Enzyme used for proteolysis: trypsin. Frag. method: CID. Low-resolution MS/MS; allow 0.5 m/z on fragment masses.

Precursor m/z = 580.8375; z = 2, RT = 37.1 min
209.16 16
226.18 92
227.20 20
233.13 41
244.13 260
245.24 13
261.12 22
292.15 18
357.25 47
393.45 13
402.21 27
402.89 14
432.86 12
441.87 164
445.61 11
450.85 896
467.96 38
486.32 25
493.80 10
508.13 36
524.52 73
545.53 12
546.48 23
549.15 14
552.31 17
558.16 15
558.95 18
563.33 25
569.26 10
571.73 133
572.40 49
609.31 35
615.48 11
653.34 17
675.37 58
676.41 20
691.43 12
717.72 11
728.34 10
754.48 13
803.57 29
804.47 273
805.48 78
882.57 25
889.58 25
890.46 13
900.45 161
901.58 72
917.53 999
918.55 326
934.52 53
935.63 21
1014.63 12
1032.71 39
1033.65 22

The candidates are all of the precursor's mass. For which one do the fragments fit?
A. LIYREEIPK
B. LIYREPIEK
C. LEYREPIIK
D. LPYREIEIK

Answer A: LIYREEIPK.

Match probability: 99%
Fragment assignments:
ion	m/z
y2-H2O	226.18
y2	244.13
y3	357.25
y7 2+	467.96
y4	486.32
y8 2+	524.52
b4	546.48
p-H2O 2+	571.73
b5	675.37
b5 13C	676.41
b6	804.47
b6 13C	805.48
a7	889.58
b7-NH3	900.45
b7-NH3 13C	901.58
b7	917.53
b7 13C	918.55
y7	934.52
y7 13C	935.63